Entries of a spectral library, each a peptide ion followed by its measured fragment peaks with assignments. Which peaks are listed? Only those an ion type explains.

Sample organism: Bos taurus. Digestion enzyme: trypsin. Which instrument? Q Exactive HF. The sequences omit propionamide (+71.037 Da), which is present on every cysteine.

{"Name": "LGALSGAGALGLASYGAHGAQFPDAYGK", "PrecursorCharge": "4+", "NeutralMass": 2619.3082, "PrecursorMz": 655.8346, "ions": [[204.134, 0.47, "y2"], [242.150, 0.63, "b3"], [325.661, 0.26, "y6^2+"], [367.196, 0.32, "y3"], [438.235, 0.18, "y4"], [570.322, 0.18, "b7"], [587.271, 0.27, "y11-NH3^2+"], [595.781, 0.24, "y11^2+"], [596.281, 0.25, "y11^2+ isotope"], [627.354, 0.26, "b8"], [650.314, 0.65, "y6"], [659.807, 0.32, "y13^2+"], [680.372, 0.29, "b9-H2O"], [698.385, 0.38, "b9"], [741.336, 0.31, "y14^2+"], [784.859, 0.71, "y15^2+"], [820.379, 1.00, "y16^2+"], [850.485, 0.31, "b11-H2O"], [868.484, 0.39, "b11"], [905.425, 0.52, "y18^2+"], [1053.492, 0.38, "y10"]]}
How sure: very high, 99%

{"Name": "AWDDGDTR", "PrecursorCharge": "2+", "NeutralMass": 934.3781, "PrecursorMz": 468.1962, "ions": [[159.092, 0.19, "imm(W)"], [175.119, 0.13, "y1"], [230.129, 0.70, "a2"], [258.123, 0.54, "b2"], [276.167, 1.00, "y2"], [424.161, 0.21, "y7-NH3^2+"], [448.213, 0.25, "y4"], [563.241, 0.37, "y5"], [678.269, 0.94, "y6"]]}
How sure: very high, 99%

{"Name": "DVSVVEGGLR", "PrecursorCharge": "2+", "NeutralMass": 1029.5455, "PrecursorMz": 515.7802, "ions": [[72.081, 0.29, "imm(V)"], [84.045, 0.08, "imm(E-H2O)"], [86.097, 1.00, "imm(L/I)"], [88.040, 0.04, "a1"], [102.056, 0.07, "imm(E)"], [175.119, 0.23, "y1"], [187.108, 0.81, "a2"], [215.103, 0.21, "b2"], [228.136, 0.04, "int. GGL"], [284.123, 0.24, "b3-H2O"], [302.134, 0.10, "b3"], [383.192, 0.07, "b4-H2O"], [401.199, 0.07, "b4"], [402.245, 0.17, "y4"], [531.294, 0.19, "y5"], [630.359, 0.42, "y6"], [729.423, 0.13, "y7"], [816.456, 0.40, "y8"]]}
How sure: very high, 99%